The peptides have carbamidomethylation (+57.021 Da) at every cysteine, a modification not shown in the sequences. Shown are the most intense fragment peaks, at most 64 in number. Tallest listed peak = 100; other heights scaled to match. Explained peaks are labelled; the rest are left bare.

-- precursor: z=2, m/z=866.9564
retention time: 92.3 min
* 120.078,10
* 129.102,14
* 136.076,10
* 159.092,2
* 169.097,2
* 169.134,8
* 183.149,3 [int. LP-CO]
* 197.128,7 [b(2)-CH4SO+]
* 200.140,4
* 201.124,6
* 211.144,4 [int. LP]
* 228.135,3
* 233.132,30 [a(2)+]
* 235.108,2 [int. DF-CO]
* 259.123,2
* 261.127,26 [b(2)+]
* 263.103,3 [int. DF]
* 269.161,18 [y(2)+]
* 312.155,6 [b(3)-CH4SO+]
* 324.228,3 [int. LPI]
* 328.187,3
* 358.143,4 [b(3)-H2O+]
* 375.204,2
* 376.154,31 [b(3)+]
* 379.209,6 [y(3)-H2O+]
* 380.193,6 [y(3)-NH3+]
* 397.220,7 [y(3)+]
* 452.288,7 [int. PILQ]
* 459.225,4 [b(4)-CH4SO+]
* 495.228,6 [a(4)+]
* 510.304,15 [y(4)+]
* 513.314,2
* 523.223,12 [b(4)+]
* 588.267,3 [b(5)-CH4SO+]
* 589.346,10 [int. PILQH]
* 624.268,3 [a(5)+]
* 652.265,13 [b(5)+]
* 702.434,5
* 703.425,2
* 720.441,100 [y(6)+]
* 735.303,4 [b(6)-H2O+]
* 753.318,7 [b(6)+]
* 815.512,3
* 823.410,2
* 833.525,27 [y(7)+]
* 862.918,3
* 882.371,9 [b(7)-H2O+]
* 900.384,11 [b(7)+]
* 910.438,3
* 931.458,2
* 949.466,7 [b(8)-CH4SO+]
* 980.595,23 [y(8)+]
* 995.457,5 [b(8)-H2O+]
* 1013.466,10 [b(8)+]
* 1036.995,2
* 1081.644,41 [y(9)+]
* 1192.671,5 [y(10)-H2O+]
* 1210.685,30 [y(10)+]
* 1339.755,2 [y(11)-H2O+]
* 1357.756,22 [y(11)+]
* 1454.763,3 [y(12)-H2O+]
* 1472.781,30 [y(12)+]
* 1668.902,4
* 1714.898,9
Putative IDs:
#1 M[+15.9949]LDFETFLPILQHI (99%)
Precursor error: +4.4 ppm
Stretches of unproven order: M1-L2, P9-I10, H13-I14

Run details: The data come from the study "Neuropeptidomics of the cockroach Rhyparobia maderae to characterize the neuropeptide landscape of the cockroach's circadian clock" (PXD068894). Sample details: organism: Rhyparobia maderae; material: accessory medulla; health: healthy adult male; extract: 50% methanol, 1% formic acid. Proteolysis was carried out with trypsin. Tandem mass spectra were obtained on Q Exactive Plus.